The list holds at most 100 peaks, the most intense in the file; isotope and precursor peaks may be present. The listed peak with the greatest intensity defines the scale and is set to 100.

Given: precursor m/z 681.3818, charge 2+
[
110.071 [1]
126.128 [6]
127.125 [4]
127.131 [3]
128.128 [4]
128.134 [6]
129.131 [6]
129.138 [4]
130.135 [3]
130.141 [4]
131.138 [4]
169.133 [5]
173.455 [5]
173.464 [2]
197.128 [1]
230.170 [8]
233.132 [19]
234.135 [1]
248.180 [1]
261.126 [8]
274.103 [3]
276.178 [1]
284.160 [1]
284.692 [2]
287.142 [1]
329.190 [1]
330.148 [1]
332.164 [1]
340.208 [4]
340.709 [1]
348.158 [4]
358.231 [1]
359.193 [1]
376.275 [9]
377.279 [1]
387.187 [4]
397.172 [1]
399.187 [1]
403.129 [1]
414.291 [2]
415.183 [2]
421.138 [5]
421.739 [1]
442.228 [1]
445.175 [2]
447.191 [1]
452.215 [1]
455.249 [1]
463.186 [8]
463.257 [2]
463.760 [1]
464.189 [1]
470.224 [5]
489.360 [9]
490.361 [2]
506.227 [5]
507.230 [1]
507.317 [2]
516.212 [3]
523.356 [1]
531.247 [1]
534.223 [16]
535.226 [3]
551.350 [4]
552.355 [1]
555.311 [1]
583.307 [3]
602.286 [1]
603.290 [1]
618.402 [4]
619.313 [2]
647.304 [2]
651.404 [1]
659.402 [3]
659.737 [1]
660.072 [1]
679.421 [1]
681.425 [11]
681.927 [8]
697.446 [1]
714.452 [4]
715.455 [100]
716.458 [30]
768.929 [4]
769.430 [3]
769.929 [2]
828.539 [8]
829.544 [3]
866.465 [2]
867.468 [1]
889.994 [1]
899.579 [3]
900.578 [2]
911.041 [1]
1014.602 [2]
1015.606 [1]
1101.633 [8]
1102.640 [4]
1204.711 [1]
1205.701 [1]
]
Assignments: y4 = 715.455; y4 isotope = 716.458; a2 = 233.132; b5 = 534.223; y1 = 376.275; y2 = 489.360; b2 = 261.126; b4 = 463.186; cleaved tag = 230.170; y5 = 828.539; y8 = 1101.633; tag reporter = 129.131; tag reporter = 128.134; tag reporter = 126.128; a5 = 506.227; b5-CH4SO = 470.224; tag reporter = 128.128; y8 isotope = 1102.640; tag reporter = 131.138; tag reporter = 130.141; b3 = 348.158; tag reporter = 129.138; internal ISDA = 387.187; tag reporter = 127.125; y3 = 618.402; y6 = 899.579; internal SDA = 274.103; y5 isotope = 829.544; tag reporter = 127.131; b5 isotope = 535.226; b5-H2O = 516.212; tag reporter = 130.135; b6-CH4SO = 583.307; a6 = 619.313; b4-H2O = 445.175; y7 = 1014.602; y2 isotope = 490.361; b6 = 647.304; y6 isotope = 900.578; b4 isotope = 464.189; b2-CH4SO = 197.128; b3-CH4SO = 284.160; y1 isotope = 377.279; y4-H2O = 697.446; y7 isotope = 1015.606; b3-H2O = 330.148; a2 isotope = 234.135; a5 isotope = 507.230; b4-CH4SO = 399.187
Peptide call: M(+15.99)ISDAIPELK(+229.16)
How sure: 0.99
Not ruled out: none
Mods: oxidation on M1 and a TMT 6/10/11-plex tag on K10
Monoisotopic mass: 1360.7475 Da
Intensity explained: 76%
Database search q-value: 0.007
Protein: Malate dehydrogenase, mitochondrial (MDH2, P40926)
Residues: 315-324
Residues whose order the peaks leave open: M1-I2

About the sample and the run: Sample source (organism): Homo sapiens. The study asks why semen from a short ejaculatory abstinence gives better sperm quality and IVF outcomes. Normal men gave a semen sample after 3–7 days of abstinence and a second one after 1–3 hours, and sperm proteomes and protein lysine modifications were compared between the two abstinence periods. Conditions of this sample: material: sperm from semen; clinical group: normal. The protease used was trypsin. Fragment spectra were generated by HCD and measured on Orbitrap Fusion.